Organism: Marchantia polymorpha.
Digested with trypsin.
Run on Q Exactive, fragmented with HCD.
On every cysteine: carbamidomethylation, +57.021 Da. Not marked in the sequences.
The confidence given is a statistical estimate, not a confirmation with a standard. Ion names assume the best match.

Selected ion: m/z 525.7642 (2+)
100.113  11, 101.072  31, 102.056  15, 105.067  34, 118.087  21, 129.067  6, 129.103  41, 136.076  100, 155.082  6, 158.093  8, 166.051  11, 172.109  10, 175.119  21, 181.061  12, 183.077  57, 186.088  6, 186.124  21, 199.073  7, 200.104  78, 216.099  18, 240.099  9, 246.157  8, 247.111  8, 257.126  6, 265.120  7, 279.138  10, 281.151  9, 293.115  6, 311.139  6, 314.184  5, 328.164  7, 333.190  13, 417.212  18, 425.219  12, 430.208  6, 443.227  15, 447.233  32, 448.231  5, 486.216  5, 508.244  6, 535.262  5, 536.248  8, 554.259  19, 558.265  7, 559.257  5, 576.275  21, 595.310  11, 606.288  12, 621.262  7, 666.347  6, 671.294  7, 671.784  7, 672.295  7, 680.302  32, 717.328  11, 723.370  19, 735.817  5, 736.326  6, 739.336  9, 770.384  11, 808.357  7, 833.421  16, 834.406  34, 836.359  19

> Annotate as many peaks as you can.
118.087: y1
281.151: y2
595.310: y5
666.347: y6
723.370: y7
200.104: b2
328.164: b3
770.384: b8
833.421: y8-H2O
834.406: y8-NH3
417.212: y8-H2O(2+)
183.077: b2-NH3
311.139: b3-NH3
172.109: a2
129.067: int(GA)
158.093: int(QG-CO)
186.088: int(QG)
186.124: int(GK)
257.126: int(QQ)
265.120: int(EY-CO)
293.115: int(EY)
314.184: int(GAGK)
101.072: Imm-Q
102.056: Imm-E
136.076: Imm-Y

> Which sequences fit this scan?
{"AQQGAGKEYV": "near certain"}